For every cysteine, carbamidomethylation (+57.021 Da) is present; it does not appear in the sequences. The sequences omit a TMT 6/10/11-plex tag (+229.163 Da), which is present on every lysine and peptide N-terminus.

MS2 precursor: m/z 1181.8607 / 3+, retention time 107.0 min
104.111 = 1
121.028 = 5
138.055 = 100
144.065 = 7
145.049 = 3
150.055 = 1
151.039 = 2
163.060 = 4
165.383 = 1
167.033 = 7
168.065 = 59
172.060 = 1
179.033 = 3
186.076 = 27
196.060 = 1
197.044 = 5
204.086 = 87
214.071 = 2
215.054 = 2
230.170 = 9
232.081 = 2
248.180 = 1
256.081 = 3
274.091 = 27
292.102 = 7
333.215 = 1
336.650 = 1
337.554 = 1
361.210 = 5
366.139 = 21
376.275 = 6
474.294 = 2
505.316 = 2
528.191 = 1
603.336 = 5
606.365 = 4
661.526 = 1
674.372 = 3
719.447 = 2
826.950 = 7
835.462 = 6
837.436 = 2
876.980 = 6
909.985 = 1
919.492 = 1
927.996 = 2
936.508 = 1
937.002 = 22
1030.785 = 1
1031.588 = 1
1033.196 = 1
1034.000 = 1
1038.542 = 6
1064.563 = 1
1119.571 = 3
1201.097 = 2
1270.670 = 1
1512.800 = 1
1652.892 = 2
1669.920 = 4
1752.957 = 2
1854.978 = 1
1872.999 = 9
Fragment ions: 376.275 (y1 +K) | 505.316 (y2 +E) | 606.365 (y3 +T) | 719.447 (y4 +L) | 361.210 (b1 +M) | 474.294 (b2 +L) | 603.336 (b3 +E) | 674.372 (b4 +A) | 837.436 (b5 +Y) | 1064.563 (b7 +NL) | 333.215 (a1) | 138.055 (ox HexNAc fragment) | 144.065 (ox HexNAc fragment) | 168.065 (ox HexNAc-2H2O) | 186.076 (ox HexNAc-H2O) | 204.086 (ox HexNAc) | 274.091 (ox NeuAc-H2O) | 292.102 (ox NeuAc) | 366.139 (ox HexHexNAc) | 528.191 (ox Hex2HexNAc) | 835.462 (Y0^2) | 937.002 (Y1^2) | 1038.542 (Y2^2) | 1119.571 (Y3^2) | 1669.920 (Y0) | 1872.999 (Y1) | 230.170 (intact tag)
Plausible peptides: {"MLEAYN[Glycan:HexNAc3Hex6NeuAc1]LTEK selected as M+1": "90%"}
Modifications: an N-glycan of composition HexNAc3Hex6NeuAc1 on N6
Chemical formula: C140[13C]8H242N18[15N]2O75S
Calculated monoisotopic mass: 3541.5667 Da
Intensity explained: 84%
Backbone bonds with an ion: 9 of 9
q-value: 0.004
Protein: Collagen alpha-1(XII) chain (Col12a1, Q60847)
Protein positions: 2525-2534
Organism: Mus musculus
Measured neutral mass: 3542.560 Da (M+1 peak)

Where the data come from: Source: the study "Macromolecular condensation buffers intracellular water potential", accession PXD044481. Derived from Mus musculus. Conditions of this sample: material: primary lung fibroblasts; tmt channels: control, hypoosmotic, hyperosmotic, low temperature, high temperature (duplicates) mixed in one run. The protease here was trypsin. Tandem mass spectra were obtained on Q Exactive by means of HCD fragmentation.